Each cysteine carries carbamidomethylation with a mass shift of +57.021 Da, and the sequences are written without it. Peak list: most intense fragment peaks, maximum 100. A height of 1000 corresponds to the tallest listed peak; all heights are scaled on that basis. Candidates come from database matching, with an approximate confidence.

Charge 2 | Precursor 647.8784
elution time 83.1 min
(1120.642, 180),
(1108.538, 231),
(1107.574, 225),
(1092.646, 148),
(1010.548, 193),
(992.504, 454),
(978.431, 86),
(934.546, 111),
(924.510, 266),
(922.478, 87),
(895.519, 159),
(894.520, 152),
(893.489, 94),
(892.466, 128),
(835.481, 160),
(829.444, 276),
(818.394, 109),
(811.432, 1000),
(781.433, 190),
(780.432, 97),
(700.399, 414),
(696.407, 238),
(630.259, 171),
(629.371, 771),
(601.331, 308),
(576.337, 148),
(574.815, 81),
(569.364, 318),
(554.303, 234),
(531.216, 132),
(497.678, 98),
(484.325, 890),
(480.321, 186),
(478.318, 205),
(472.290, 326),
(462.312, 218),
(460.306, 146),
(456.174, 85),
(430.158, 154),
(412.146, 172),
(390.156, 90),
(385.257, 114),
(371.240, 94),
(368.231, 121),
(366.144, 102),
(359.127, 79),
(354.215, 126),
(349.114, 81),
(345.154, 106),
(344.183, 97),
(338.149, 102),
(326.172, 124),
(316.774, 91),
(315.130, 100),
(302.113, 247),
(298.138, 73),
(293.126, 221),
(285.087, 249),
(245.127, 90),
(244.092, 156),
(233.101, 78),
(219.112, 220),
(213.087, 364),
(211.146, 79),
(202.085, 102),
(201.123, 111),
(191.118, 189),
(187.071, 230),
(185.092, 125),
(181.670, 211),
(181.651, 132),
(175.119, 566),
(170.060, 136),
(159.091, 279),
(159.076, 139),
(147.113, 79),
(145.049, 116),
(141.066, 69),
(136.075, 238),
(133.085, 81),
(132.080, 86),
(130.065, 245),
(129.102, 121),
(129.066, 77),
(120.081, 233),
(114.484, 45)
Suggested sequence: [+42.0106]-TSLVRPDLPVR - 99%
PTMs: acetylation on the N-terminus | Elemental formula: C57H99N17O17 | Monoisotopic mass: 1293.7405 Da | Error: +1.4 ppm | Explained intensity: 27% | From protein: Possible oxidoreductase (Rv0044c, P71701) | Position in protein: 2-12 | Neutral mass: 1293.742 Da | Order not shown by the fragments: T1-L3, V4-P6, P9-V10
What each peak is: 175.119 y1, 213.087 b2-H2O, 326.172 b3-H2O, 344.183 b3, 354.215 y3-NH3, 371.240 y3, 484.325 y4, 696.407 b6, 811.432 b7, 835.481 y7-NH3, 924.510 b8, 934.546 y8-NH3, 1092.646 a10, 1120.642 b10
Probably mixed in: WDYEVESPLR/2 at m/z 647.31, with 302.113 b2, 385.257 y3, 472.290 y4, 601.331 y5, 700.399 y6, 829.444 y7, 992.504 y8

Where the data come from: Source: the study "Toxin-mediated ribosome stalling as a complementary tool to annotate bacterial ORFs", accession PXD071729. The sample is from Mycobacterium tuberculosis H37Rv. The protease used was trypsin. Instrument = Orbitrap Eclipse.